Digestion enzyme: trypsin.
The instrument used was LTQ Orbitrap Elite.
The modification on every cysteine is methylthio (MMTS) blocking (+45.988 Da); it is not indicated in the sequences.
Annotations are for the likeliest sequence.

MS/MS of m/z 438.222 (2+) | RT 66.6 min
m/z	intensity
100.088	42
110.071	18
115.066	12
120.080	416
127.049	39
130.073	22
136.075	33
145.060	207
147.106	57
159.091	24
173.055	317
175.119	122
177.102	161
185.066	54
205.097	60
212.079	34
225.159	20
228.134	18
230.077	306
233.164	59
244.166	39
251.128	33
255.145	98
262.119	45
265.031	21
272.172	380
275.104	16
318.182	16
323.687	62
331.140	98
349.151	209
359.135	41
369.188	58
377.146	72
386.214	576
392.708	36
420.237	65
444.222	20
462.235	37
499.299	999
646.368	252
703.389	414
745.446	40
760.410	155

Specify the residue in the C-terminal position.
Arginine, R.

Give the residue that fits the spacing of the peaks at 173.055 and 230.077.
A difference of 57.022 is observed; it matches glycine (G), residue mass 57.021.

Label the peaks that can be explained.
499.299: y4; 386.214: y3; 120.080: imm. F; 703.389: y6; 272.172: y2; 173.055: b2; 230.077: b3; 646.368: y5; 349.151: a4; 145.060: a2; 177.102: GF-CO internal; 760.410: y7; 175.119: y1; 255.145: y2-NH3; 377.146: b4; 323.687: y5(2+); 205.097: GF internal; 369.188: y3-NH3; 262.119: GGF internal; 359.135: b4-H2O; 228.134: LN internal; 318.182: GFL internal

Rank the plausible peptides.
N(deam)GGFLNPR
Estimated probability: 99%

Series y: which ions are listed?
y1, y2, y3, y4, y5, y6 and y7.

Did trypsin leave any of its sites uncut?
No missed sites.

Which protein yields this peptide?
Zinc metalloproteinase (HPBE_LOCUS23140, A0A183GKC3), residues 349 to 356 (other genes whose proteins hold it: 3).